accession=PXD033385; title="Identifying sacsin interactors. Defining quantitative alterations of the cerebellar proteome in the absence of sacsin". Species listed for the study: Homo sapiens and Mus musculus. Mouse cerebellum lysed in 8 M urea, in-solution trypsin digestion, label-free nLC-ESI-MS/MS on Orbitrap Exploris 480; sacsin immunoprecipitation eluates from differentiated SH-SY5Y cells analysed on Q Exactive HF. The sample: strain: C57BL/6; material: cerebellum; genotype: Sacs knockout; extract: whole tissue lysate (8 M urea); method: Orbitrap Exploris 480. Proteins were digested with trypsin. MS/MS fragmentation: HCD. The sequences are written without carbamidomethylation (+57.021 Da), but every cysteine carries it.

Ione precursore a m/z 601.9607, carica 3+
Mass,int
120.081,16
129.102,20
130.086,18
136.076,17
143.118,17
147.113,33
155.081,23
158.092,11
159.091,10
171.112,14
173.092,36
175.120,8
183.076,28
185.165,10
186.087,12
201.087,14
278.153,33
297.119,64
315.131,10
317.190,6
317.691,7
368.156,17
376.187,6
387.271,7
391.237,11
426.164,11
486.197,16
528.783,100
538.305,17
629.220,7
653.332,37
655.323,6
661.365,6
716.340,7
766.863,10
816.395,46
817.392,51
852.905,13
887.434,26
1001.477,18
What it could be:
1. VATTEMDPRWDDLVR [99%]
Calculated mass: 1802.8621 Da | Precursor error: -1.0 ppm | Matched intensity: 32% | Residues whose order the peaks leave open: E5-D7, P8-R9, W10-D12, L13-V14
Assigned peaks: 143.12 a2; 158.09 y1-NH3; 159.09 W immonium; 171.11 b2; 175.12 y1; 387.27 y3; 528.78 y8^2+; 716.34 y11^2+; 766.86 y12^2+; 817.39 y13^2+; 852.91 y14^2+; 1001.48 b9